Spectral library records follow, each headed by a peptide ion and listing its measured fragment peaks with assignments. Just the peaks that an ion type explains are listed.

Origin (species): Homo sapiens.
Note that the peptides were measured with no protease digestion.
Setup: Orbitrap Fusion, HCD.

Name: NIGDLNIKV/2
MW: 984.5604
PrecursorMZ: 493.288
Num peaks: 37
84.0807 10 immonium K-17
86.0963 51 immonium L/I
87.0552 4 a1
88.0392 13 immonium D
118.0862 2 y1
200.1395 93 a2
201.1235 3 int. DL-28
211.1080 2 b2-17
228.1345 42 b2
229.1185 2 int. DL
229.1548 2 y2-17
242.1866 3 int. IK
246.1814 17 y2
268.1296 2 b3-17
285.1560 1 b3
286.1401 6 int. IGD
343.1613 2 int. DLN
359.2656 3 y3
382.1725 2 b4-18
383.1566 2 b4-17
400.1831 11 b4
434.7489 2 b8(2+)
436.2664 4 y8(2+)
473.3087 4 y4
484.2826 2 precursor-18(2+)
484.7759 7 precursor-17(2+)
485.2736 8 a5
495.2567 1 b5-18
496.2408 5 b5-17
513.2673 8 b5
586.3929 6 y5
610.2835 1 b6-17
701.4194 4 y6
723.3681 2 b7-17
740.3954 3 b7
758.4404 100 y7
871.5244 2 y8
Assignment confidence: 99%

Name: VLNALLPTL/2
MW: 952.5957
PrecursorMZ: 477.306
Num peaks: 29
86.0964 100 immonium L/I
132.1019 15 y1
158.0925 3 int. NA-28
171.1129 10 int. PT-28
181.0974 3 int. PT-18
185.1650 20 a2
186.0874 6 int. NA
199.1079 12 int. PT
199.1807 8 int. LL-28
213.1600 14 b2
227.1757 12 int. LL
228.1346 4 int. LN
233.1498 10 y2
299.1719 21 int. LNA
312.1921 11 y3-18
327.2031 7 b3
330.2027 38 y3
398.2400 11 b4
412.2564 11 int. LNAL
443.2869 13 y4
468.3003 14 precursor-18(2+)
483.3293 3 a5
494.2977 4 b5-17
511.3244 18 b5
607.3820 6 b6-17
624.4081 18 b6
723.4390 6 y7-18
822.5073 4 b8
837.5090 3 y8-17
Assignment confidence: 99%